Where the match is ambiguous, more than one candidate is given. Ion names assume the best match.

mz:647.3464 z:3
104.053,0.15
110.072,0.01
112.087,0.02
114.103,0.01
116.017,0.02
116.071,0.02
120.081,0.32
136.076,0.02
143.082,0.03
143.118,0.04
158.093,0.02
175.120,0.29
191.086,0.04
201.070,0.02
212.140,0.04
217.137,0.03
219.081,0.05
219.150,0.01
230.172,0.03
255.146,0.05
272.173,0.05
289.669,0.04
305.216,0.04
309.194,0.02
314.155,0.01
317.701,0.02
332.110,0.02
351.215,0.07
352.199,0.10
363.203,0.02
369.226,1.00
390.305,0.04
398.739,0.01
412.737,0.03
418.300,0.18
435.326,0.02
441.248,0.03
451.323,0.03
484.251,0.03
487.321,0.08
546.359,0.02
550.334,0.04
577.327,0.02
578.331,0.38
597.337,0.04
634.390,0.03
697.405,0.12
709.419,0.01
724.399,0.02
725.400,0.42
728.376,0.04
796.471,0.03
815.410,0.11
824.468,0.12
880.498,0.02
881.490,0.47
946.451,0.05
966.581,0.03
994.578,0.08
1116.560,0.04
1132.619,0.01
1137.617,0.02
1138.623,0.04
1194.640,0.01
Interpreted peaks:
175.12 → y1
272.17 → y2
369.23 → y3
484.25 → y4
597.34 → y5
728.38 → y6
815.41 → y7
946.45 → y8
1116.56 → y10
418.30 → b1
578.33 → b2
725.40 → b3
824.47 → b4
881.49 → b5
994.58 → b6
158.09 → y1-NH3
255.15 → y2-NH3
351.22 → y3-H2O
352.20 → y3-NH3
1194.64 → b8-H2O
390.31 → a1
550.33 → a2
697.41 → a3
796.47 → a4
966.58 → a6
191.09 → int. MS-CO
201.07 → int. MS-H2O
219.08 → int. MS
104.05 → immonium M
112.09 → immonium R-NH3
120.08 → immonium F
305.22 → tag ion
Match: (+304.21)-LC(+57.02)FVGLMSMIDPPR (99%)
Elemental formula: C80[13C]7H143N19[15N]2O22S3
Calculated monoisotopic mass: 1939.0054 Da
Share of listed intensity explained: 85%
Backbone bonds with an ion: 13 of 13
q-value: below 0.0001

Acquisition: This one is from Mus musculus. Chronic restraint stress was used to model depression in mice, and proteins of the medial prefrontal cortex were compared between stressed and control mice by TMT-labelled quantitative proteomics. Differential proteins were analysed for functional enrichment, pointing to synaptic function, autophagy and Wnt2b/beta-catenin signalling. Experimental condition: material: medial prefrontal cortex. Protease: trypsin. Instrument = Orbitrap Fusion Lumos.